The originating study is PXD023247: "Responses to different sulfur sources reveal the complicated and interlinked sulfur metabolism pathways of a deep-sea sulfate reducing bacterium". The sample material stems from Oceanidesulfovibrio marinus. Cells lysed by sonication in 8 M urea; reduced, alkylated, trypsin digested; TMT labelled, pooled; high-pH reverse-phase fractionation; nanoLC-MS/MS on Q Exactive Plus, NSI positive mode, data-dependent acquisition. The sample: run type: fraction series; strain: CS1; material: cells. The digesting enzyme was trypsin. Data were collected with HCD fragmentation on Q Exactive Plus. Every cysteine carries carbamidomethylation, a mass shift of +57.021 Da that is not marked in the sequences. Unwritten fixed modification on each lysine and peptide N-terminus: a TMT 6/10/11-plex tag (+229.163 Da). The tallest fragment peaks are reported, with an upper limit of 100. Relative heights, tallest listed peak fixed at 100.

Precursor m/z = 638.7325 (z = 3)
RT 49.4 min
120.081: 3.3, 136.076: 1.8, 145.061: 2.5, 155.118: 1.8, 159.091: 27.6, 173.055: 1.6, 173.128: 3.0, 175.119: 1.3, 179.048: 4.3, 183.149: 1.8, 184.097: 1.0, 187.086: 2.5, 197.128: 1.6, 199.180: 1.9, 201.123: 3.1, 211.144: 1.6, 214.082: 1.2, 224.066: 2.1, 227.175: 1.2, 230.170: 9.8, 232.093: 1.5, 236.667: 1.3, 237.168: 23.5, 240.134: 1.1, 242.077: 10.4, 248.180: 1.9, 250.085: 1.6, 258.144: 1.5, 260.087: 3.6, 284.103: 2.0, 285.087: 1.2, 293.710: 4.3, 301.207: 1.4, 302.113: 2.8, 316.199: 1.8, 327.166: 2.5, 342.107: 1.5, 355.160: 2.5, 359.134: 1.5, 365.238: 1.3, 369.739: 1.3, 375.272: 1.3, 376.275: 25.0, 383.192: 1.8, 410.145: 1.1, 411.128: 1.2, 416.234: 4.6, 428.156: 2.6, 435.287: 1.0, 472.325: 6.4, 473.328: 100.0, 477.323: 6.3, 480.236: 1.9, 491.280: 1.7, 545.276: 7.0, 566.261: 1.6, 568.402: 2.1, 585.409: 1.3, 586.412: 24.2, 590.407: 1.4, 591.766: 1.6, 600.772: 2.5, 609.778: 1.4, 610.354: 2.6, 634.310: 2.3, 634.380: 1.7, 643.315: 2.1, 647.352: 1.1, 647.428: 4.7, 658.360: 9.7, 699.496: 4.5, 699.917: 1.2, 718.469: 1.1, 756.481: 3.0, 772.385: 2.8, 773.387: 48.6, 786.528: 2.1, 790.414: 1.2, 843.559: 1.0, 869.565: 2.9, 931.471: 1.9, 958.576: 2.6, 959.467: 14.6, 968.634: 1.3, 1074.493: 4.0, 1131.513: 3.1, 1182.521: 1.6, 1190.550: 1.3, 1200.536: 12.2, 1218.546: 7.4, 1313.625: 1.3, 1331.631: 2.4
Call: VQLSVLVNNAGITK
Certainty: high
Explained intensity: 11%
Bonds covered: 8 of 13
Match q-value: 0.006
Observed mass: 1913.176 Da
Peak assignments:
230.17 → cleaved tag
376.28 → y1
477.32 → y2
590.41 → y3
647.43 → y4
718.47 → y5
756.48 → b5
869.57 → b6
968.63 → b7